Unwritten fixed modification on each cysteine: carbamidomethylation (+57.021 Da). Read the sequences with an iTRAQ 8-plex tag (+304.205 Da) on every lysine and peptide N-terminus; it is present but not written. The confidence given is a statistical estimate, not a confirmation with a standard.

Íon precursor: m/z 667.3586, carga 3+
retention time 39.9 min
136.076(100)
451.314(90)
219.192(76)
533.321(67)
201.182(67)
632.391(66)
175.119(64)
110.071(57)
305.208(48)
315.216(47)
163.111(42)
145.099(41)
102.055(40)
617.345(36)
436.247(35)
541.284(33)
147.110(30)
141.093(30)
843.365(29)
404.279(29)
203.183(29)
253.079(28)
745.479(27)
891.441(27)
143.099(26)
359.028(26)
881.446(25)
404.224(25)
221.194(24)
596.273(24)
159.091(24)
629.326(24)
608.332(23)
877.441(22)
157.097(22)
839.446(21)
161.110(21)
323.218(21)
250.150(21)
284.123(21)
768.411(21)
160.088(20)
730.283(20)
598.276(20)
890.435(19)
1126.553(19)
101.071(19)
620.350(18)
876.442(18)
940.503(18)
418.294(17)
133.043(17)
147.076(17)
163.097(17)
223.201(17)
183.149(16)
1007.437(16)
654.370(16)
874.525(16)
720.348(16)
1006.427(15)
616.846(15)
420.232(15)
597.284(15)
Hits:
1. VEVLEGETANIHTQR	99%
Mods: only the fixed ones | Molecular formula: C78[13C]7H142N25[15N]O29 | Matched intensity: 29% | Cleavages seen: 12 of 14 | Protein's organism: Penaeus vannamei | Residues whose order the peaks leave open: G6-E7, T13-Q14
Annotated peaks:
ion	m/z
y(1) +R	175.119
y(3) +TQ	404.224
y(4) +H	541.284
y(5) +I	654.370
y(6) +N	768.411
y(7) +A	839.446
y(7)(2+)	420.232
y(8) +T	940.503
y(10) +GE	1126.553
b(1) +V	404.279
b(2) +E	533.321
b(3) +V	632.391
b(4) +L	745.479
b(5) +E	874.525
Imm-Q	101.071
Imm-E	102.055
Imm-H	110.071

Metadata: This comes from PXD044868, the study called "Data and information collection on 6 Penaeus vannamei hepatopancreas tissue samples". Derived from Penaeus vannamei. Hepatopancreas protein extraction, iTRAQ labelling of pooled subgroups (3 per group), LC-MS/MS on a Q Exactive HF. Sample details: material: hepatopancreas; treatment: white spot syndrome virus infection; time: 12 h post infection. The peptides come from proteins digested with trypsin. Which instrument? Q Exactive HF.